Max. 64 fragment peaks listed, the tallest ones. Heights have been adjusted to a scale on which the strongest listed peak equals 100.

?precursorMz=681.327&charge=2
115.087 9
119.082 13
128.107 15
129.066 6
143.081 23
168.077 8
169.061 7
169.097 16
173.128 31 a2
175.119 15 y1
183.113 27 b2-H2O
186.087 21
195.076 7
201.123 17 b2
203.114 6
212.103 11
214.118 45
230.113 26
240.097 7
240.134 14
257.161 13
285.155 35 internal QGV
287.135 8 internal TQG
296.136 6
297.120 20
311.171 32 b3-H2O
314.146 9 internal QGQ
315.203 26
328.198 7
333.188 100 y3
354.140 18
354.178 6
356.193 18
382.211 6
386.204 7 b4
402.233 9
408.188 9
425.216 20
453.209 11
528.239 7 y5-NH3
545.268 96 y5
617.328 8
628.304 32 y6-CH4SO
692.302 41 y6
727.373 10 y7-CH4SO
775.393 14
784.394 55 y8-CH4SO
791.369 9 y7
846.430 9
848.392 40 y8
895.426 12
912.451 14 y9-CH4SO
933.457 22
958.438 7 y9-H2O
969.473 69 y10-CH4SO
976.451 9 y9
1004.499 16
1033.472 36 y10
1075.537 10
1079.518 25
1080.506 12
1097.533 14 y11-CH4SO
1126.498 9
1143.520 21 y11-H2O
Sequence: VTQGQGVM(ox)PDGTR
Probability correct: 0.99
Calculated mass: 1360.6405 Da
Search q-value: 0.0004
Measured neutral mass: 1360.639 Da

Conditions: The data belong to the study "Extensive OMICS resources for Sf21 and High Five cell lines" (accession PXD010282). The study covers Spodoptera frugiperda and Trichoplusia ni. Sample conditions: strain: Sf21; material: cells; extract: tryptic peptides, high pH reversed-phase prefractionated; method: MaxQuant Andromeda peak list, HCD FTMS. Proteins were proteolysed with trypsin. Fragments with a clear isotope pattern were recalculated as singly charged ions.